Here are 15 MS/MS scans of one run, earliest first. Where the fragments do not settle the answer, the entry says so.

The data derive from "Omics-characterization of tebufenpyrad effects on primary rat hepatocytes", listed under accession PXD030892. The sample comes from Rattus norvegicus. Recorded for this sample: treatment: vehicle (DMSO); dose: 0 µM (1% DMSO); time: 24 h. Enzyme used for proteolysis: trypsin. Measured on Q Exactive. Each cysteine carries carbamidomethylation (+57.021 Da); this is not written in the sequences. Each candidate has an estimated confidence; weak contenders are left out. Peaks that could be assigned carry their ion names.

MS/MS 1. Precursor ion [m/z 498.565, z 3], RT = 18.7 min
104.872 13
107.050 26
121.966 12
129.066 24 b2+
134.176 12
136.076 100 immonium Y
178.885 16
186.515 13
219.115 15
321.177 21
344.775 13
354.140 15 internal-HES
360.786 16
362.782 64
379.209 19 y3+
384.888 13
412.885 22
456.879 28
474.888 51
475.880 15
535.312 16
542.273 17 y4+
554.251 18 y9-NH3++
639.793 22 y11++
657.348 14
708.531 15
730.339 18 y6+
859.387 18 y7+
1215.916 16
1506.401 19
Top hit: AGSPGQHESTYFGR
Certainty: 90%
Theoretical neutral mass: 1492.6695 Da
Protein: Inter-alpha-trypsin inhibitor heavy chain H1 (Itih1, B2RYM3)
Residues: 712-725
Species: Rattus norvegicus
Order not shown by the fragments: A1-G2, P4-H7, S9-T10, F12-R14

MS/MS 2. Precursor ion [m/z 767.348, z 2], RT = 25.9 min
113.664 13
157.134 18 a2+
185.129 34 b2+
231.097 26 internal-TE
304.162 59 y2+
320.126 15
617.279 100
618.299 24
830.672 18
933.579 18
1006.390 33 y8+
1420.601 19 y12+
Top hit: IATELNCDPTDER
Certainty: 90%
Theoretical neutral mass: 1532.6777 Da
Protein: Kynureninase (Kynu, P70712)
Residues: 16-28
Species: Rattus norvegicus
Order not shown by the fragments: T3-L5, N6-D11, E12-R13

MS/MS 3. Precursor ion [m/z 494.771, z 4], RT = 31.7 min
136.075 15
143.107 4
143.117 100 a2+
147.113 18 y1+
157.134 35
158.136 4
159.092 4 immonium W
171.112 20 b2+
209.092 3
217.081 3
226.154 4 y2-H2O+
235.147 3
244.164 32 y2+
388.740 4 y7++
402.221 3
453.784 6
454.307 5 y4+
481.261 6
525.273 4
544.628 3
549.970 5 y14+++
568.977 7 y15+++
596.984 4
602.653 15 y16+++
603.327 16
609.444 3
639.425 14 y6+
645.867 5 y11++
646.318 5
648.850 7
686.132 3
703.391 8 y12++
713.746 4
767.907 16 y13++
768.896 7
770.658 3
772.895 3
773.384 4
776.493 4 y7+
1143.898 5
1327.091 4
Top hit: GITGIEDKEAWHGKPLPK
Certainty: 99%
Theoretical neutral mass: 1975.0527 Da
Protein: Transketolase (Tkt, P50137)
Residues: 247-264
Species: Rattus norvegicus
Order not shown by the fragments: G1-I2, K8-W11, G13-K14, P15-L16

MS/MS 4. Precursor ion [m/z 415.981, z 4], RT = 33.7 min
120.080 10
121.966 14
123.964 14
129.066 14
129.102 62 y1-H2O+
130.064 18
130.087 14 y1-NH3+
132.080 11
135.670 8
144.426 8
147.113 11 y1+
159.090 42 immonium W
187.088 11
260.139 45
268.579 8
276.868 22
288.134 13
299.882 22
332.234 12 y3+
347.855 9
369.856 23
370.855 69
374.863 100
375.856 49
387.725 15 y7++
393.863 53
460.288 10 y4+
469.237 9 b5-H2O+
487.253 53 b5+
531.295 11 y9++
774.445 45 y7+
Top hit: KSDVGITWNSLQGKK
Certainty: 90%
Theoretical neutral mass: 1659.8944 Da
Order not shown by the fragments: K1-G5, T7-W8, N9-L11, G13-K14

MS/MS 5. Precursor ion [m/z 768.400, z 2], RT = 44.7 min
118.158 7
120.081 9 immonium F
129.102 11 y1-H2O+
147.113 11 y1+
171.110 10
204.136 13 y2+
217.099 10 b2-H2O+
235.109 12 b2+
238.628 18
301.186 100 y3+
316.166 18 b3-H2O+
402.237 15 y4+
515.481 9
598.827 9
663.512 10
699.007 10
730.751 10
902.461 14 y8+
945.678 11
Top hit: FSVATQICNITPGK
Certainty: 90%
Theoretical neutral mass: 1534.7814 Da
Order not shown by the fragments: F1-S2, V3-Q6, I7-I10

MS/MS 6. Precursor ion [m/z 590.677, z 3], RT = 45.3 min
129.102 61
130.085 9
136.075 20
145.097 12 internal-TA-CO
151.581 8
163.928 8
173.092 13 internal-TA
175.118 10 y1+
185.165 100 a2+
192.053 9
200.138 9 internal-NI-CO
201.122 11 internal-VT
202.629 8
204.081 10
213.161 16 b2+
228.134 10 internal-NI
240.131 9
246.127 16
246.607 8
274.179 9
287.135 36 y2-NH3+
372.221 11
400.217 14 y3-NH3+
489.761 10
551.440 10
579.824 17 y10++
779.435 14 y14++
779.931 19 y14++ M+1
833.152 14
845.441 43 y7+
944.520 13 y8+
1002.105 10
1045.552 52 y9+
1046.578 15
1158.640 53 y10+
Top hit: LVTANIITVGNKELER
Certainty: 90%
Theoretical neutral mass: 1769.0047 Da
Protein: Arsenite methyltransferase (As3mt, Q8VHT6)
Residues: 230-245
Species: Rattus norvegicus
Order not shown by the fragments: L1-V2, T3-I6, G10-E15

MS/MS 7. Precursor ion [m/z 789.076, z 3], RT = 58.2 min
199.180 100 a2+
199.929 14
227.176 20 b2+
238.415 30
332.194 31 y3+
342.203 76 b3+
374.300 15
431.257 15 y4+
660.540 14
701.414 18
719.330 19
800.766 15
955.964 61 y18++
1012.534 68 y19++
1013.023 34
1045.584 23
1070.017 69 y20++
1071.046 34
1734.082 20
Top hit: ILDLGSGSGRDCYVLSQLVGQK
Certainty: 60%

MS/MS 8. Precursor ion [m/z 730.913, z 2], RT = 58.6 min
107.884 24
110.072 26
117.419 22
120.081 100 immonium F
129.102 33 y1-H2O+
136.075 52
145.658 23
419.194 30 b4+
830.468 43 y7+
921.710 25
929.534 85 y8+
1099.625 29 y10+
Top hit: DVFGIVVDEAIRK
Certainty: 90%
Theoretical neutral mass: 1459.8035 Da
Order not shown by the fragments: D1-F3, V7-K13

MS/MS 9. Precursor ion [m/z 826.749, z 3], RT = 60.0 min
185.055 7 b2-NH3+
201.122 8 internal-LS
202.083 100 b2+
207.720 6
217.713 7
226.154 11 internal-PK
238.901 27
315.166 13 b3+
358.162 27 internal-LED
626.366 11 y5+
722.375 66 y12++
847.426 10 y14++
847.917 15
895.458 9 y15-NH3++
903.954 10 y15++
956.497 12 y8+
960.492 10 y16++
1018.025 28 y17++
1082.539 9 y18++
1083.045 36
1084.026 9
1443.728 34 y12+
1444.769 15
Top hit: SNLEDILSYPKDFACVHQTLK
Certainty: 90%
Theoretical neutral mass: 2477.2261 Da
Protein: Plasma protease C1 inhibitor (Serping1, Q6P734)
Residues: 196-216
Species: Rattus norvegicus
Order not shown by the fragments: S1-N2, S8-Y9, P10-F13, A14-V16, H17-K21

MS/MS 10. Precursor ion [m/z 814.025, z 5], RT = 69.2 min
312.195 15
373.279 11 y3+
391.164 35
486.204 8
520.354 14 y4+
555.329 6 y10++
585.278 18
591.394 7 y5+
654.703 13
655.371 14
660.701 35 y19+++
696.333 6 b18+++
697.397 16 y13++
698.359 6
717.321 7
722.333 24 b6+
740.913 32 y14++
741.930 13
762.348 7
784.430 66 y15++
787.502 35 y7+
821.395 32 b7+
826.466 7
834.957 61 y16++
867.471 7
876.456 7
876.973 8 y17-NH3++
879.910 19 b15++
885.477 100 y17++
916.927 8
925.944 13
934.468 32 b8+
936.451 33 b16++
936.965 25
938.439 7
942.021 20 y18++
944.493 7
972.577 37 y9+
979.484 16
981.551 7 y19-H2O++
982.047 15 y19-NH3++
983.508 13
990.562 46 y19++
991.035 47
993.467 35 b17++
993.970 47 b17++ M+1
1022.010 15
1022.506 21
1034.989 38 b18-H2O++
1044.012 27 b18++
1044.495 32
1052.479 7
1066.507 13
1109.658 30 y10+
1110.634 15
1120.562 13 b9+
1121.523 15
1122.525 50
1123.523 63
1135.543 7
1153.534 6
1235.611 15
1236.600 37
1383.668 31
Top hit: VHPDLCVIWVDAHTDINTPLTTSSGNLHGQPVAFLLK
Certainty: 99%
Theoretical neutral mass: 4065.0782 Da
Protein: Arginase-1 (Arg1, P07824)
Residues: 114-150
Species: Rattus norvegicus
Order not shown by the fragments: V1-C6, V10-D15, G25-L27, G29-Q30, P31-V32, L35-K37

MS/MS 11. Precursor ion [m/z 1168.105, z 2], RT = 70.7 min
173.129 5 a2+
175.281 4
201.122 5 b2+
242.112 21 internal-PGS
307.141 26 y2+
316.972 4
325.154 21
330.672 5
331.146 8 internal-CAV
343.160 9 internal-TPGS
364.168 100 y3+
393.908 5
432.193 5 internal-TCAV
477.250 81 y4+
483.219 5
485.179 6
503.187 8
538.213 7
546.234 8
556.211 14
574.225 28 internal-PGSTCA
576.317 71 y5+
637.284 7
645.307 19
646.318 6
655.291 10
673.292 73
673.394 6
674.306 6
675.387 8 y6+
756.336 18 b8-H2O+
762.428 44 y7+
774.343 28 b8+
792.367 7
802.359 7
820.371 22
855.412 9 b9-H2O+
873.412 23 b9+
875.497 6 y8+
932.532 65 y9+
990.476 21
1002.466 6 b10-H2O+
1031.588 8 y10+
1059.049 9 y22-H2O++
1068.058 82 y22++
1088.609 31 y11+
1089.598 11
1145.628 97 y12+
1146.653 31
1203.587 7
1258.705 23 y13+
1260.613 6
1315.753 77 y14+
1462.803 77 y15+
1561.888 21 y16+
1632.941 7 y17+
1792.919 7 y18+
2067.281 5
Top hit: VTPGSTCAVFGLGGVGLSVVIGCK
Certainty: 90%
Theoretical neutral mass: 2334.2076 Da
Order not shown by the fragments: V1-T2, P3-T6, C23-K24

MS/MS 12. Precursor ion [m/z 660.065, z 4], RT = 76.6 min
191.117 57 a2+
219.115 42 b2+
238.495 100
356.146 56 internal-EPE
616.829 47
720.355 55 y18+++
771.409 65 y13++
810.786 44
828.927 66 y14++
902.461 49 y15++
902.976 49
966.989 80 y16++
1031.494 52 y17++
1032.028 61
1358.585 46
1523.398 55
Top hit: FAMEPEEFDSDALREFVMAFKK
Certainty: 90%
Theoretical neutral mass: 2636.2291 Da
Protein: Protein disulfide-isomerase A4 (Pdia4, A6K0C9)
Residues: 484-505
Species: Rattus norvegicus
Order not shown by the fragments: F1-A2, M3-E4, S10-K22

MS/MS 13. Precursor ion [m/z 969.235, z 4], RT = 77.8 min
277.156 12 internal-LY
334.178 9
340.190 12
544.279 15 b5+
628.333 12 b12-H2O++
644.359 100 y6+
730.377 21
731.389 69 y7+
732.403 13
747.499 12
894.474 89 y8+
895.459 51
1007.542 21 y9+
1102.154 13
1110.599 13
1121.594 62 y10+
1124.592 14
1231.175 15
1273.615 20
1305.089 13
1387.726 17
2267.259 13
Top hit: LLADMLSTGKENIPLEFSEDCLYLNIYSPADLTK
Certainty: 60%

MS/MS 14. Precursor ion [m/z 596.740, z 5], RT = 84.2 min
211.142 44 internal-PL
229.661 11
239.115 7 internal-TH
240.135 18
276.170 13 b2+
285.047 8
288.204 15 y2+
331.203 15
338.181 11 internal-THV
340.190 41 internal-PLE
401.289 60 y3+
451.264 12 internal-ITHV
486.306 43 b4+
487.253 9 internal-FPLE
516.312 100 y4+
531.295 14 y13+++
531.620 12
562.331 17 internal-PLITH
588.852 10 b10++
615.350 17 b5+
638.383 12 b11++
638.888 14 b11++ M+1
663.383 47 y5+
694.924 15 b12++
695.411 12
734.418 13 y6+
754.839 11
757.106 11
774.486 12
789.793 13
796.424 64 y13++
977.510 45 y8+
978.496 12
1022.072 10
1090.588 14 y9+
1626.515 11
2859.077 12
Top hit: KFPLEPLITHVLPFEKINEAFDLLR
Certainty: 99%
Theoretical neutral mass: 2978.6634 Da
Order not shown by the fragments: K1-F2, P3-L4, P6-H10, P13-K16, N18-E19, L24-R25

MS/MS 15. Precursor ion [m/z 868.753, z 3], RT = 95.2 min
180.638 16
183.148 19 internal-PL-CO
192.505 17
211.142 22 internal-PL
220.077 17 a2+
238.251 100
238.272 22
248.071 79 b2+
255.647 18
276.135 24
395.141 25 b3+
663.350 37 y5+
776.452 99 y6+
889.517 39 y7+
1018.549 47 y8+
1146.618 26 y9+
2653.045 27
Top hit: SCFQPLFQFGDMQEIIQNFVR
Certainty: 90%
Theoretical neutral mass: 2603.2301 Da
Protein: Protein NDRG2 (Ndrg2, Q8VBU2)
Residues: 77-97
Species: Rattus norvegicus
Order not shown by the fragments: S1-C2, Q4-M12, Q17-R21